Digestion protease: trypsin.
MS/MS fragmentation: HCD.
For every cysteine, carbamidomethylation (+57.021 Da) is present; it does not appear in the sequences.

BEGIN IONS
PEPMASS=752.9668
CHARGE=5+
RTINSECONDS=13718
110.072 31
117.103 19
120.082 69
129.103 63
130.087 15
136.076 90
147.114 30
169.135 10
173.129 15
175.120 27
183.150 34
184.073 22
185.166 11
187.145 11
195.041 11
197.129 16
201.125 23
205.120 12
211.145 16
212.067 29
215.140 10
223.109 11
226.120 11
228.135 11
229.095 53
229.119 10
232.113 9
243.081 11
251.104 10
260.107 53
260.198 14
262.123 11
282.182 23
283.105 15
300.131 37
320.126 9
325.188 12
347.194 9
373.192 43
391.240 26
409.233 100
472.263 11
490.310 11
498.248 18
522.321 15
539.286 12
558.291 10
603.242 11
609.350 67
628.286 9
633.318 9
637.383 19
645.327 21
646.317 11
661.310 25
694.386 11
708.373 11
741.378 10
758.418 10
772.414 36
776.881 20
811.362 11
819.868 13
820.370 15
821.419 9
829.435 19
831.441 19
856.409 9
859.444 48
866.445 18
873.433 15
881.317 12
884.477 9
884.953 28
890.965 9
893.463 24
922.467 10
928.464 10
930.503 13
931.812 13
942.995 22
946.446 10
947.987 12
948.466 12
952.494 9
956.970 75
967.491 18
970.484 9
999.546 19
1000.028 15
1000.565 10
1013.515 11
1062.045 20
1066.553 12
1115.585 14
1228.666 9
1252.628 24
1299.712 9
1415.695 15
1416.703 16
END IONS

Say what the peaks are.
m/z 136.076: imm. Y
m/z 956.970: y17^2
m/z 120.082: imm. F
m/z 129.103: y1-18
m/z 229.095: b2
m/z 300.131: b3
m/z 110.072: imm. H
m/z 147.114: y1
m/z 212.067: b2-17
m/z 391.240: y3
m/z 1252.628: y11
m/z 1062.045: y19^2
m/z 776.881: y13^2
m/z 637.383: y5
m/z 866.445: y7
m/z 967.491: y8
m/z 1416.703: y12 M+1
m/z 820.370: b15^2 M+1
m/z 283.105: b3-17
m/z 130.087: y1-17
m/z 1415.695: y12
m/z 260.198: y2
m/z 819.868: b15^2
m/z 881.317: b8
m/z 1066.553: y9
m/z 948.466: y17-17^2
m/z 325.188: int. INP
m/z 228.135: int. LGG
m/z 603.242: b6
m/z 811.362: b15-17^2
m/z 708.373: y19^3
m/z 1013.515: y18^2
m/z 262.123: int. GGF
m/z 490.310: y4
m/z 928.464: y16^2

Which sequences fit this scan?
1. NNASTDYDLSDKSINPLGGFVHYGEVTNDFVMLK [high, 99%]

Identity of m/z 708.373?
m/z 708.373, ion y19^3, the last 19 residues (PLGGFVHYGEVTNDFVMLK), charge 3+.

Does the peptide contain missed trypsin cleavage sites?
Cleavage was missed after K12, for a total of 1.

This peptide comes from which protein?
Large ribosomal subunit protein uL3 (RPL3, P39023), residues 301 to 334.

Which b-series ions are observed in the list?
b2, b3, b6, b8 and b15.